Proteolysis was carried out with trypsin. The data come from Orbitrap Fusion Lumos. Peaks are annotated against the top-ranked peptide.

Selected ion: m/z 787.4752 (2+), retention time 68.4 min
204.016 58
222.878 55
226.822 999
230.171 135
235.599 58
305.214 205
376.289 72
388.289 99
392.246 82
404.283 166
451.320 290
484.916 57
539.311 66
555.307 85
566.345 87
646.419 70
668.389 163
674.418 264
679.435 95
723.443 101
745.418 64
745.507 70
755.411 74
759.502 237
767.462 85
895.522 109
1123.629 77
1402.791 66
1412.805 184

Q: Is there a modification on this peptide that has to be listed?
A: Yes, this peptide has a TMTpro tag on the N-terminus and a TMTpro tag on K8.

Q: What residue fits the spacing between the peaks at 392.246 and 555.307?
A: The two peaks differ by 163.061; this matches tyrosine (Y), residue mass 163.063.

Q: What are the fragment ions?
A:
  451.320 y1 +K[TMTpro]
  566.345 y2 +D
  679.435 y3 +I
  392.246 b1 +[TMTpro]-S
  555.307 b2 +Y
  668.389 b3 +L
  767.462 b4 +V
  895.522 b5 +Q
  1123.629 b7 +ID
  305.214 whole tag

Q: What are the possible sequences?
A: [TMTpro]-SYLVQIDK[TMTpro] (99%)

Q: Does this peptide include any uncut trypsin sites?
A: No missed cleavages.

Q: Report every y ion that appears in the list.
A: y1, y2 and y3.

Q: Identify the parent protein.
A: FecR protein domain-containing protein (Bd2405, Q6MKI5), residues 550 to 557.